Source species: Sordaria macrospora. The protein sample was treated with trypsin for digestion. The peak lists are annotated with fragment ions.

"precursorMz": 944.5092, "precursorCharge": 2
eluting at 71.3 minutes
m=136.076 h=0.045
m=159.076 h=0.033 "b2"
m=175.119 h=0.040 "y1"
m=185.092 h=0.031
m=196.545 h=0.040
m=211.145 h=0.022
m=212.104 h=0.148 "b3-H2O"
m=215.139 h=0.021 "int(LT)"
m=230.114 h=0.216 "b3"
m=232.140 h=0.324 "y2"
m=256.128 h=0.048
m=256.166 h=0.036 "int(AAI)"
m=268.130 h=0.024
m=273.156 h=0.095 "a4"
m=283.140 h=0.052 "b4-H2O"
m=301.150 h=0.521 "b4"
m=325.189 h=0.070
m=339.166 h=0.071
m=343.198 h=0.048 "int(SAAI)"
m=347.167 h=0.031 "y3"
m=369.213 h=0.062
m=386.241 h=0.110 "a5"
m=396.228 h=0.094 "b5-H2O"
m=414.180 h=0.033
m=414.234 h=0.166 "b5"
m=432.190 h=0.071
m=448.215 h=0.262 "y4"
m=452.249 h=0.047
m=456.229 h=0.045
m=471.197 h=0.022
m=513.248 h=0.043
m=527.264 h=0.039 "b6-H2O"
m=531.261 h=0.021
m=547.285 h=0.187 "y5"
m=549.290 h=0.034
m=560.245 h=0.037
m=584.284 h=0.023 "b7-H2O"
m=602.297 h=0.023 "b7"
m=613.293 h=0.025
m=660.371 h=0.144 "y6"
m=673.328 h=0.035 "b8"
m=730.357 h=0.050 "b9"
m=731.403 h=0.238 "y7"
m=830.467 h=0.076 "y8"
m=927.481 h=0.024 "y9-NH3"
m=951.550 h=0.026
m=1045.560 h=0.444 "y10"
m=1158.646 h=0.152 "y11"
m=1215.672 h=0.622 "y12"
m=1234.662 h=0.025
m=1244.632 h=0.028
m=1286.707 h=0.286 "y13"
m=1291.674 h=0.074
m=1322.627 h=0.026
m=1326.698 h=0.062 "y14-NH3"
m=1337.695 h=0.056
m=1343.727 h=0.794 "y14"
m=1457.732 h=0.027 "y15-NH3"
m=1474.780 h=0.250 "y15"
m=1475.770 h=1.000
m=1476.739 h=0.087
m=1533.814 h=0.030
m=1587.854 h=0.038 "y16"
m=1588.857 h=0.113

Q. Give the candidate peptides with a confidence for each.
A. ASAAIMGAGLTNVALVTDGR, probability 90%

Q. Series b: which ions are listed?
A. b2, b3, b4, b5, b7, b8 and b9.

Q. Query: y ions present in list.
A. y1, y2, y3, y4, y5, y6, y7, y8, y10, y11, y12, y13, y14, y15 and y16.

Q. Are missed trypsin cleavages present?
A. The peptide contains none.